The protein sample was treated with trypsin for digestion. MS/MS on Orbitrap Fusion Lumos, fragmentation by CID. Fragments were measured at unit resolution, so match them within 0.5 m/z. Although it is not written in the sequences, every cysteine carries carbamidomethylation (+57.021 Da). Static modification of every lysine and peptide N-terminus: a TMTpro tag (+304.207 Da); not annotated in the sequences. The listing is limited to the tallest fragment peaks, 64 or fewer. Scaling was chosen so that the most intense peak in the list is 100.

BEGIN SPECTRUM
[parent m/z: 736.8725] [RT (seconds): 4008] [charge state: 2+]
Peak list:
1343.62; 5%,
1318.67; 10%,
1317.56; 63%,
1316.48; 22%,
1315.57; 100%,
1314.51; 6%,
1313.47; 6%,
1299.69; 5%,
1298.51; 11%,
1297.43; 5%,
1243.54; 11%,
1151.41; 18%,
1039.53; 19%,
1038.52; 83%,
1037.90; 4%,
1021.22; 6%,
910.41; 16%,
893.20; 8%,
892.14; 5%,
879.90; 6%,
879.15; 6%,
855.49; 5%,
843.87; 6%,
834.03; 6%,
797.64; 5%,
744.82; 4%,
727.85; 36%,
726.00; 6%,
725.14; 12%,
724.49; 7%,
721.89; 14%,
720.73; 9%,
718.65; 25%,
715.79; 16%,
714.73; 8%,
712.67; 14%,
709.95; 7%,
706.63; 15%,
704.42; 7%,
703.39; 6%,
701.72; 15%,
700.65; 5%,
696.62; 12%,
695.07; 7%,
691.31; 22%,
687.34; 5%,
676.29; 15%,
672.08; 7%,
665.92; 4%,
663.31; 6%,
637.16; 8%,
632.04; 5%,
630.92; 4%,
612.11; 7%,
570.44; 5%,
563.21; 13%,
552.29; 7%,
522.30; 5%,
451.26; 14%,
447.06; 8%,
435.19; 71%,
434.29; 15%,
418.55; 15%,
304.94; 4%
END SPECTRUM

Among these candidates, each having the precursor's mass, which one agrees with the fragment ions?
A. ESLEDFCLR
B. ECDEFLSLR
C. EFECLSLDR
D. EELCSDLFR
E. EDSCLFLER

Option D. b and y ions matched to peaks: 4 for A, 4 for B, 6 for C, 10 for D and 3 for E.

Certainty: 0.99
Annotated peaks: 435.19 y3 | 637.16 y5 | 910.41 y7 | 434.29 b1 | 563.21 b2 | 676.29 b3 | 1038.52 b6 | 1151.41 b7 | 1298.51 b8 | 727.85 p-H2O(2+) | 1299.69 b8 iso1